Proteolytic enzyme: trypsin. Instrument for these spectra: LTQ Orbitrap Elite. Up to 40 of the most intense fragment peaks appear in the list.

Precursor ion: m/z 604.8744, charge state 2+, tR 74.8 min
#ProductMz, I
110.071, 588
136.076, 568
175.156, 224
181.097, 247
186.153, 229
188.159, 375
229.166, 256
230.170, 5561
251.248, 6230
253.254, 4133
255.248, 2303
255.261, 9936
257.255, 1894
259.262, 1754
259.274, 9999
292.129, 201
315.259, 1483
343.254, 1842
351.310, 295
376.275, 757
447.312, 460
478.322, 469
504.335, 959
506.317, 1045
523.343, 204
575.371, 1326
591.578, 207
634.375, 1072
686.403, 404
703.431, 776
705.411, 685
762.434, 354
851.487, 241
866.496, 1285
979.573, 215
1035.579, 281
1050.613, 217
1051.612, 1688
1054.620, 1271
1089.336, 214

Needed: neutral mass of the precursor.
The expression (m/z − 1.00728) × 2 evaluates to 1207.734 Da.

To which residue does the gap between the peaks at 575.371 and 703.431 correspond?
A difference of 128.060 is observed; it matches glutamine (Q), residue mass 128.059.

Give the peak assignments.
230.170 -> tag ion | 343.254 -> b(1) | 315.259 -> a(1) | 575.371 -> y(4) | 866.496 -> y(6) | 634.375 -> b(3) | 506.317 -> b(2) | 504.335 -> y(3) | 703.431 -> y(5) | 376.275 -> y(1) | 705.411 -> b(4) | 136.076 -> Y immonium | 478.322 -> a(2) | 447.312 -> y(2) | 686.403 -> y(5)-NH3 | 762.434 -> b(5)

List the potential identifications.
1. (+229.16)-LYQAGAK(+229.16) [almost certain]

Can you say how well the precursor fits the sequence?
We calculate m/z 604.8738, so the error is +1.0 ppm.